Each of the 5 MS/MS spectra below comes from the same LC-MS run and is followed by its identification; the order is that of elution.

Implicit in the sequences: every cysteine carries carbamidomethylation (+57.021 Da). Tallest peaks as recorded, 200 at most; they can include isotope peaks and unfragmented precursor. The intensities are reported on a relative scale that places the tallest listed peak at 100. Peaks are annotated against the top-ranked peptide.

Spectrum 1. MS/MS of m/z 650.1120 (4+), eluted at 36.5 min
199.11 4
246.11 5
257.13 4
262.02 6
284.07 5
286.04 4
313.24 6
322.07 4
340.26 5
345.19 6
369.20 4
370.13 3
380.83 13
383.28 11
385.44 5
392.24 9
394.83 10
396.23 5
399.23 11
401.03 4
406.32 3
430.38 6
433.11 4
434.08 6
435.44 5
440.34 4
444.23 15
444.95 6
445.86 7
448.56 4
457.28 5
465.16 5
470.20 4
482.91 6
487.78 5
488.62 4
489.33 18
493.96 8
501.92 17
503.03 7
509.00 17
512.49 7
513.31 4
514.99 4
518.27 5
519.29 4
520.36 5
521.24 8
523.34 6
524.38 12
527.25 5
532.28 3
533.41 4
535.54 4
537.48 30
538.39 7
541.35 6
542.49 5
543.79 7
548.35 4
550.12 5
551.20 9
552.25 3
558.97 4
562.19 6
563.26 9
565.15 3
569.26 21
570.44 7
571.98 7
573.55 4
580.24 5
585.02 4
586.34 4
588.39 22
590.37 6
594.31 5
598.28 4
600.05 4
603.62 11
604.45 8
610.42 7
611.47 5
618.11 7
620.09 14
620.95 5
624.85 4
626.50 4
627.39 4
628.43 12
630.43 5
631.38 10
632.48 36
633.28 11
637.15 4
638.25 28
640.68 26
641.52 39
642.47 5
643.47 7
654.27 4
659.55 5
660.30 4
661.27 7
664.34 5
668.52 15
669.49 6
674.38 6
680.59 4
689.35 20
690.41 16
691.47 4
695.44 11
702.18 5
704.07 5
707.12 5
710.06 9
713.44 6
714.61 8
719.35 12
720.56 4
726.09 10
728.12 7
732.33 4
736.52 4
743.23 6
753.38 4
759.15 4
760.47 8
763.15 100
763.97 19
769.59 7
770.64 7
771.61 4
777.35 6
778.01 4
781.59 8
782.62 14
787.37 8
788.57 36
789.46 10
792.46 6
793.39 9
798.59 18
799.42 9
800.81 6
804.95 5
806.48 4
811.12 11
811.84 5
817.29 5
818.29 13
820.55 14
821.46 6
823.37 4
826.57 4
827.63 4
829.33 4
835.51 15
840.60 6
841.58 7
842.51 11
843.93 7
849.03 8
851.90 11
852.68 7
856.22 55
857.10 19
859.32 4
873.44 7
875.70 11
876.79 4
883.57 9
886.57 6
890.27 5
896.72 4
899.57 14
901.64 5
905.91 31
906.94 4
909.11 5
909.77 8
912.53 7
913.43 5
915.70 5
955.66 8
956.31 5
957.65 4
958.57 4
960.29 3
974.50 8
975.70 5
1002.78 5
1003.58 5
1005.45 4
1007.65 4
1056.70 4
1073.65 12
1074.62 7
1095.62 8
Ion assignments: y_13++ (632.48), y_15++ (763.15), y_16++ (798.59), y_17++ (856.22), y_18++ (905.91), b_5 (590.37), b_6 (689.35), b_7 (788.57), b_7++ (394.83), b_8++ (444.23), b_9++ (501.92), b_10 (1073.65), b_10++ (537.48), b_7 13C (789.46), b_10 13C (1074.62)
Assignment: KKFDAVVVDAPYGVVHAATSRPAAK
Confidence in the match: 90%
Formula: C118H189N33O33; Intensity explained: 23%; Bond coverage: 7 of 24

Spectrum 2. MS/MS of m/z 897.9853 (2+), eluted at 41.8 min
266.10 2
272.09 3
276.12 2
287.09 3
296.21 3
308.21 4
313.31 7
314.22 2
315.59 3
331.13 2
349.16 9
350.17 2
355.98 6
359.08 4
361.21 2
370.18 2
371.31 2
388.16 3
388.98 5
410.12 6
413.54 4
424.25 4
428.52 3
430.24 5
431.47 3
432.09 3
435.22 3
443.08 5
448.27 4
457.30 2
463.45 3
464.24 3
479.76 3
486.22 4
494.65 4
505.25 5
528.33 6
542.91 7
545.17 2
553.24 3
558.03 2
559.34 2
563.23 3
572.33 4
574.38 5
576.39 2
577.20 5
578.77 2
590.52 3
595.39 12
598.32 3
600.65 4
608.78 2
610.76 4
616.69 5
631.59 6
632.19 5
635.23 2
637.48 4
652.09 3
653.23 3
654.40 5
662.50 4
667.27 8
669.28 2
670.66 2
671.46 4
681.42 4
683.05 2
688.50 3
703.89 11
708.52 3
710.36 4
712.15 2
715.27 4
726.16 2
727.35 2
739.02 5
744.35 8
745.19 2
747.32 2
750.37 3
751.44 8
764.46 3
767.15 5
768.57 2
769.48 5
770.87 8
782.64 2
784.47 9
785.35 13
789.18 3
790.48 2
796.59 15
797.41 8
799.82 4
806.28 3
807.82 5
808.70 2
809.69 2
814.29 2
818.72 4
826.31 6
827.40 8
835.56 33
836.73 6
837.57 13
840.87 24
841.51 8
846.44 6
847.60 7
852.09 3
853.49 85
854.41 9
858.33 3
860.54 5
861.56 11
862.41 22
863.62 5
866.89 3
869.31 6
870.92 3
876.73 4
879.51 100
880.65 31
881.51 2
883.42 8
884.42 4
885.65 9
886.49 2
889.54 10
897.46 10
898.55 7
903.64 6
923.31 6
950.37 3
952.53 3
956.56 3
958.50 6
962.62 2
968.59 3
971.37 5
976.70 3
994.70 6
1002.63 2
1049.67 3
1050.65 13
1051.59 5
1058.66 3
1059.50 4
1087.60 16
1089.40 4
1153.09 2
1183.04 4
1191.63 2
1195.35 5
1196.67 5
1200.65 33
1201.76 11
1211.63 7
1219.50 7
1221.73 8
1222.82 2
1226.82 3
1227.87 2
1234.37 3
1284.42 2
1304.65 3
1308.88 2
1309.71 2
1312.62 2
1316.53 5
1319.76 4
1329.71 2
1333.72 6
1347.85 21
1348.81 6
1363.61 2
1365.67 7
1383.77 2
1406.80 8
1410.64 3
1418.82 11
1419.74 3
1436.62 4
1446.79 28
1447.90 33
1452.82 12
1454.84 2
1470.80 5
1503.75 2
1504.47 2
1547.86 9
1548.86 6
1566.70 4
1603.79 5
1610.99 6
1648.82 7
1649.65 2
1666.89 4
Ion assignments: y_3 (349.16), y_4 (448.27), y_5 (595.39), y_6 (708.52), y_7 (837.57), y_8 (952.53), y_13 (1452.82), y_16++ (862.41), b_5 (430.24), b_10 (958.50), b_11 (1087.60), b_12 (1200.65), b_14 (1446.79), b_15 (1547.86), b_16 (1648.82), y_16-H2O++ (853.49), b_13-H2O (1329.71), a_14 (1418.82), b_13 or y_12-H2O (1347.85), y_3 13C (350.17), b_12 13C (1201.76), b_15 13C (1548.86), b_16 13C (1649.65)
Assignment: AIASSGISRDELFVTTK
Confidence in the match: 99%
Formula: C78H131N21O27; Intensity explained: 25%; Bond coverage: 11 of 16

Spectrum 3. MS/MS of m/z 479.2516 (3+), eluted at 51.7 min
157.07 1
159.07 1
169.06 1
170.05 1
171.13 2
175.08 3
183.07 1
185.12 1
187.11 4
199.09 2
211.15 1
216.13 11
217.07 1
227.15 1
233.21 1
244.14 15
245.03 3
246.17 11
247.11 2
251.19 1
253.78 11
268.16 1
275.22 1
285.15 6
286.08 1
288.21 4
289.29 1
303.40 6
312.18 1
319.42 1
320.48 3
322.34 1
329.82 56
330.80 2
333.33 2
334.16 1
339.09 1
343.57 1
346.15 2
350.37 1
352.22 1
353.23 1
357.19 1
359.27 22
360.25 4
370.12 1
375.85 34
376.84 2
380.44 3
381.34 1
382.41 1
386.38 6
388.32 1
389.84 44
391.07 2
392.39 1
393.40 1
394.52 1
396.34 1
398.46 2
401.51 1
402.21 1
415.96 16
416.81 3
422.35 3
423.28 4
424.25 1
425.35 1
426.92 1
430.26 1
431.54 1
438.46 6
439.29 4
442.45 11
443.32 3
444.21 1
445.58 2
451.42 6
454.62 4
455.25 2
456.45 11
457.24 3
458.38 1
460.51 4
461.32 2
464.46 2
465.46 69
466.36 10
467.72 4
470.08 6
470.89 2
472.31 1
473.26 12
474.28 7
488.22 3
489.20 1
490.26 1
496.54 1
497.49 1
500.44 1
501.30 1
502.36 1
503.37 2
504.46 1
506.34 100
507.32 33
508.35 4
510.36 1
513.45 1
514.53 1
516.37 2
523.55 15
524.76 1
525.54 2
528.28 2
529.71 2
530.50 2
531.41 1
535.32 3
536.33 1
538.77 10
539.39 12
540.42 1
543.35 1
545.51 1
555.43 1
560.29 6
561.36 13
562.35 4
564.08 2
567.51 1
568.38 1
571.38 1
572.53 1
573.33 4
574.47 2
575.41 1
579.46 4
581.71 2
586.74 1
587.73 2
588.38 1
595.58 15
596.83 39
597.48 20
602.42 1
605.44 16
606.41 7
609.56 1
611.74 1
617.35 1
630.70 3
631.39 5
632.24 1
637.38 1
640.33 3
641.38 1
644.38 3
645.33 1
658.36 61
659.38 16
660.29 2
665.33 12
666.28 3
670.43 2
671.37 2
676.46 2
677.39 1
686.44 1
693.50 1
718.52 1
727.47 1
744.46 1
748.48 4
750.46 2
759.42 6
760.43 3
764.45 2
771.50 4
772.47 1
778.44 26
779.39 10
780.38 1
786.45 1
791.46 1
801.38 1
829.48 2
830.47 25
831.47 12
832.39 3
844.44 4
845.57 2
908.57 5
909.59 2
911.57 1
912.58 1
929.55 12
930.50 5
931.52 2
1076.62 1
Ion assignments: y_1 (175.08), y_2 (288.21), y_4 (561.36), y_5 (658.36), y_5++ (329.82), y_6 (771.50), y_6++ (386.38), y_7 (908.57), y_8++ (523.55), y_9++ (596.83), b_2 (244.14), b_5 (665.33), b_6 (778.44), b_6++ (389.84), b_10++ (631.39), a_2 (216.13), y_4 13C (562.35), y_5 13C (659.38), b_5 13C (666.28), y_6 13C (772.47), b_6 13C (779.39), y_7 13C (909.59)
Assignment: GWFHHLPSWLR
Confidence in the match: 99%
Formula: C71H94N20O13; Intensity explained: 32%; Bond coverage: 8 of 10

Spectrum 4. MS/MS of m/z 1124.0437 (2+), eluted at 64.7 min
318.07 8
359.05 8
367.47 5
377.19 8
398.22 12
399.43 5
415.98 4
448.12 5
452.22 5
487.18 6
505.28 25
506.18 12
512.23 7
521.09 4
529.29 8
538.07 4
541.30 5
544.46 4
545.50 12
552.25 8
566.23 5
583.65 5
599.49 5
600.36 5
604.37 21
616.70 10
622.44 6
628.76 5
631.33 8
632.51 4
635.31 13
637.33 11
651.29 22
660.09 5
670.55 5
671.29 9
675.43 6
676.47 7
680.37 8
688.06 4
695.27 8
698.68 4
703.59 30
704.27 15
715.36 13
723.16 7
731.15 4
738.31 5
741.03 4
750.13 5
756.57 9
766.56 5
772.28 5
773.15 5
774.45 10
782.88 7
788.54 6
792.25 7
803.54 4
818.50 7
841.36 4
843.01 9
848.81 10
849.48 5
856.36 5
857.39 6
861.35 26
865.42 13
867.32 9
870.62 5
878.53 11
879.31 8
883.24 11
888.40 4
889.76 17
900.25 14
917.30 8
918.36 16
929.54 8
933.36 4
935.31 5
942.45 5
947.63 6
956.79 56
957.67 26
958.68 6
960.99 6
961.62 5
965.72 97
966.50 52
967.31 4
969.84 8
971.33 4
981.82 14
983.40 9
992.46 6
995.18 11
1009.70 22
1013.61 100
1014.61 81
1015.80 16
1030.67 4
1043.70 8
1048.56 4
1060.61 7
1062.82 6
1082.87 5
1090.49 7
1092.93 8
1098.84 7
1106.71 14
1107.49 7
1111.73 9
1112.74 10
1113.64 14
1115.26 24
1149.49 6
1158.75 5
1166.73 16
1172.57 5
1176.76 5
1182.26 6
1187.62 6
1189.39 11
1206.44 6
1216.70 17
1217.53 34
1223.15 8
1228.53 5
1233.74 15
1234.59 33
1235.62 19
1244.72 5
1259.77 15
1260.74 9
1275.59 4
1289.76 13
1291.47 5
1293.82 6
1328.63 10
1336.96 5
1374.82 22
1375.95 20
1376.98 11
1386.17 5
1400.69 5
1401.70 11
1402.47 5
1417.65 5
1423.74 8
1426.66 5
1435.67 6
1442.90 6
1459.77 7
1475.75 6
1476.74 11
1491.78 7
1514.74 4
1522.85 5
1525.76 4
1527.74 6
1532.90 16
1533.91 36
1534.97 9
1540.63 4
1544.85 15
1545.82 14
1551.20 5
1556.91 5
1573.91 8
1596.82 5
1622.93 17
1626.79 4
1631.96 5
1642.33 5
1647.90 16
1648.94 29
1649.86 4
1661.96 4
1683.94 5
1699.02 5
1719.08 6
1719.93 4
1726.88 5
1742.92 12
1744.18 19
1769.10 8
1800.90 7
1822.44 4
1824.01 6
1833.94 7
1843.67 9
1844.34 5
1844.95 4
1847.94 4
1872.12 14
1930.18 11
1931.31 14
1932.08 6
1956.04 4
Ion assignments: y_3 (377.19), y_5 (505.28), y_6 (604.37), y_7 (703.59), y_11 (1013.61), y_12 (1112.74), y_13 (1259.77), y_14 (1374.82), y_15 (1475.75), y_16 (1532.90), y_17 (1647.90), y_20++ (965.72), b_2 (318.07), b_4 (529.29), b_5 (600.36), b_6 (715.36), b_7 (772.28), b_11 (1234.59), b_15 (1544.85), b_17 (1742.92), b_4-NH3 (512.23), b_8-NH3 (856.36), b_9-NH3 (971.33), b_11-NH3 (1217.53), b_15-NH3 (1527.74), b_16-NH3 (1626.79), a_14 (1417.65), y_10 or y_20-H2O++ (956.79), prec-H2O++ (1115.26), y_11 13C (1014.61), b_11 13C (1235.62), y_13 13C (1260.74), y_14 13C (1375.95), b_15 13C (1545.82)
Assignment: WMPNADGTDFVGPGVVVGATEK
Confidence in the match: 99%
Formula: C100H151N25O32S; Intensity explained: 35%; Bond coverage: 13 of 21

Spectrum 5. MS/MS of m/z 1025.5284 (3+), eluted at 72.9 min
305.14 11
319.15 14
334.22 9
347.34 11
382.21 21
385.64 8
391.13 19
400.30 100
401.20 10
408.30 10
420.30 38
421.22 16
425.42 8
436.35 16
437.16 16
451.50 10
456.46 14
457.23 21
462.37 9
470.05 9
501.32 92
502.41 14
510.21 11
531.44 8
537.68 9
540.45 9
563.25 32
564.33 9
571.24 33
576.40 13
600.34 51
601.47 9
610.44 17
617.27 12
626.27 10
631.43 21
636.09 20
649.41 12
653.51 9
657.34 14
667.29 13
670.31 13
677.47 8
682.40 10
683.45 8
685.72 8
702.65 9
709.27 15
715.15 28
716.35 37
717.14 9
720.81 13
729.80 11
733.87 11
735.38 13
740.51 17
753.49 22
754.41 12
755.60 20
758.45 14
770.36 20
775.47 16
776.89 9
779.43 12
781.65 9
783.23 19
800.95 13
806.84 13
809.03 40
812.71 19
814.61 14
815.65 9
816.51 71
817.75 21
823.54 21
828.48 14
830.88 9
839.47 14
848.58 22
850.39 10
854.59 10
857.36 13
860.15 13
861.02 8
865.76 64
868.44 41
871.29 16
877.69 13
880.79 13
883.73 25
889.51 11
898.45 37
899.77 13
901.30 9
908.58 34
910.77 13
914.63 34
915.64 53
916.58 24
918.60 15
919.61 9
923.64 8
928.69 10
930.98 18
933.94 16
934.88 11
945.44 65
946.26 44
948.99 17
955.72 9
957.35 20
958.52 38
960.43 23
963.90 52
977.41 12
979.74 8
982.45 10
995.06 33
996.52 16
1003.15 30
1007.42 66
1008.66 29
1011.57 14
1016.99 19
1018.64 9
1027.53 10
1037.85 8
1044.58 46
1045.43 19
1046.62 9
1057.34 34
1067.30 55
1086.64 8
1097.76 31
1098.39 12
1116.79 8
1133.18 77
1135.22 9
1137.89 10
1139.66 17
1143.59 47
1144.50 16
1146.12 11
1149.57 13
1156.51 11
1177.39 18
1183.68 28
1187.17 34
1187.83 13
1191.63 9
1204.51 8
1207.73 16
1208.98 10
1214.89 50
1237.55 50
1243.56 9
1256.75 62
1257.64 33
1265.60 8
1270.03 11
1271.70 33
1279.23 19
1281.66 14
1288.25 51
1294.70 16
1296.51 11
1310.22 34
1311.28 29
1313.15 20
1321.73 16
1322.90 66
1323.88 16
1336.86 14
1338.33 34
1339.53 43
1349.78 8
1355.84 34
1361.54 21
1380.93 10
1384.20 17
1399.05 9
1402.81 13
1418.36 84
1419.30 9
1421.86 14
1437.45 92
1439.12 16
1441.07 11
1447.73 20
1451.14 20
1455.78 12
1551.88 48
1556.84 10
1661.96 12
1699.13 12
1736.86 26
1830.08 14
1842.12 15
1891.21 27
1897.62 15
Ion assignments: y_3 (400.30), y_4 (501.32), y_5 (600.34), y_7 (816.51), y_8 (945.44), y_9 (1044.58), y_10 (1143.59), y_11 (1256.75), y_12 (1355.84), y_23++ (1310.22), y_26+++ (958.52), b_8 (753.49), b_9 (868.44), b_10 (996.52), b_25++ (1338.33), b_12-NH3 (1191.63), y_3 13C (401.20), y_4 13C (502.41), y_5 13C (601.47), b_8 13C (754.41), y_8 13C (946.26), y_9 13C (1045.43), y_10 13C (1144.50), y_11 13C (1257.64)
Assignment: TTPVGPVTDQPDFHNLVLVVETDVTPQR
Confidence in the match: 99%
Formula: C136H216N36O45; Intensity explained: 21%; Bond coverage: 14 of 27

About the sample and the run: Species of origin: Cutibacterium granulosum DSM 20700. Cleavage enzyme: trypsin. Spectra from Orbitrap Fusion Lumos, fragmentation method CID. Fragment tolerance: 0.5 m/z.